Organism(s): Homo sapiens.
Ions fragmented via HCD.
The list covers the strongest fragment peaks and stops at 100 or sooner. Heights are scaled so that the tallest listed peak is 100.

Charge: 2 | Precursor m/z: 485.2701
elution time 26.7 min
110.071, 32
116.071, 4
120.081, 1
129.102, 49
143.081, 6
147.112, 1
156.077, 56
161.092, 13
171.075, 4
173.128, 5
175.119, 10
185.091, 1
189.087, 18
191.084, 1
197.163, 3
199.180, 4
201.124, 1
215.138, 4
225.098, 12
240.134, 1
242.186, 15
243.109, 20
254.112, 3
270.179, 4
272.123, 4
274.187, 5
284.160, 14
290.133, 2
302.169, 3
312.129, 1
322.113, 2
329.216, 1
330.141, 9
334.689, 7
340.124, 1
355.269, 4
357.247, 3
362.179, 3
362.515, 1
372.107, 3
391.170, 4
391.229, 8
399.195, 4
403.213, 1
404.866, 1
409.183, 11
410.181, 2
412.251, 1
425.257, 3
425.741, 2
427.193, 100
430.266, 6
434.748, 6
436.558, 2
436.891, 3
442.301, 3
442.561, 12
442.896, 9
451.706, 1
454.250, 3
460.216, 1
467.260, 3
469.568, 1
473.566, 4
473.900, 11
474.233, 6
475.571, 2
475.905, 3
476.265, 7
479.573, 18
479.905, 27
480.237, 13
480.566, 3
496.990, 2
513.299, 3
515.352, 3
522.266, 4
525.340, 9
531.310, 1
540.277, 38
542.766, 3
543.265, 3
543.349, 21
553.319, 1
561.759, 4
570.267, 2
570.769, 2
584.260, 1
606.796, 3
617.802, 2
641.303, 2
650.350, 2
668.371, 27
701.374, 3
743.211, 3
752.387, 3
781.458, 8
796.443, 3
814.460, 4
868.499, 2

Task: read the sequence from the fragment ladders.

The neutral mass is 968.526 Da for the 2+ precursor at m/z 485.2701.

y ions read from the C-terminal end; the starting point is water plus a proton (19.018):
y1 156.077: +137.059 = H
y2 243.109: +87.032 = S
y3 330.141: +87.032 = S
y4 427.193: +97.052 = P
y5 540.277: +113.084 = L/I
y6 668.371: +128.094 = K
y7 781.458: +113.087 = L/I
MH+ exceeds the last y ion by 188.07, corresponding to a gap, perhaps G + M, or S + T

b ladder, read from the N-terminal end, beginning with a proton (1.007):
b2 189.087: +188.080 = a gap, perhaps G + M, or S + T
b3 302.169: +113.082 = L/I
b4 430.266: +128.097 = K
b5 543.349: +113.083 = L/I
b ion 814.460: +271.111 = a gap, perhaps D + R
How far from the last b ion to MH+ minus water? 137.06 = H

That gives {188.080}LKLPSSH; these steps do not settle the rest. Leu and Ile weigh the same, so both are written L.

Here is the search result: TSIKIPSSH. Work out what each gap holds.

TS accounts for the 188.080 gap (calc. 188.080).
Its calculated mass is 968.529 Da, and the precursor gives 968.526.

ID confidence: 99%
Peak identities: 110.071 immonium H, 156.077 y1, 161.092 a2, 171.075 b2-H2O, 173.128 int. SI-CO, 185.091 int. PS, 189.087 b2, 201.124 int. SI, 225.098 y2-H2O, 242.186 int. IK, 243.109 y2, 254.112 int. PSS-H2O, 272.123 int. PSS, 284.160 b3-H2O, 302.169 b3, 312.129 y3-H2O, 329.216 int. SIK, 330.141 y3, 334.689 y6²⁺, 355.269 int. IKI, 391.229 y7²⁺, 409.183 y4-H2O, 412.251 b4-H2O, 425.741 y8-H2O²⁺, 427.193 y4, 430.266 b4, 434.748 y8²⁺, 442.301 int. SIKI, 476.265 prec-H2O²⁺, 515.352 a5, 522.266 y5-H2O, 525.340 b5-H2O, 540.277 y5, 543.349 b5, 668.371 y6, 781.458 y7, 814.460 b8